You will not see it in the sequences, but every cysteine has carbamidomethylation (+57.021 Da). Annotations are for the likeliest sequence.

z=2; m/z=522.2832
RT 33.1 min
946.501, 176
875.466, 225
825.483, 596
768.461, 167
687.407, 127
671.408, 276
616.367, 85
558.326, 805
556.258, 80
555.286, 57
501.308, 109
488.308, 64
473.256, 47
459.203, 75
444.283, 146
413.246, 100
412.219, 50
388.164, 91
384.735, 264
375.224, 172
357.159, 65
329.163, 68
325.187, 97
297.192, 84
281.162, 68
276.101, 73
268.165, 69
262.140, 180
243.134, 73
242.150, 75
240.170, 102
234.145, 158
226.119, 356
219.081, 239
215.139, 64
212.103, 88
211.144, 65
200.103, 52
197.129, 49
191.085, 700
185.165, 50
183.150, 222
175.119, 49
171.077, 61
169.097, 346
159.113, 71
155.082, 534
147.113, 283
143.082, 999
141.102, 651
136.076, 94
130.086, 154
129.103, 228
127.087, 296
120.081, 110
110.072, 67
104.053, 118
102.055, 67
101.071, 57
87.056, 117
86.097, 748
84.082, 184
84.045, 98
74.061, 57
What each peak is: 147.113: y(1), 262.140: y(2), 375.224: y(3), 488.308: y(4), 616.367: y(6), 687.407: y(7), 875.466: y(9), 946.501: y(10), 169.097: b(2), 226.119: b(3), 357.159: b(4), 556.258: b(7), 129.103: y(1)-H2O, 130.086: y(1)-NH3, 141.102: a(2), 329.163: a(4), 200.103: AGA internal, 242.150: GAI internal, 84.082: imm K-NH3, 86.097: imm L/I, 104.053: imm M
Shortlist:
1. PAGMAGAILDK, 99%
Modified residues: none; Chemical formula: C45H78N12O14S; Calculated mass: 1042.5481 Da; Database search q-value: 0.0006; Observed mass: 1042.552 Da; Order not fixed by the main ion series: G6-A7

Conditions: The digestion used trypsin. Fragmentation technique: HCD.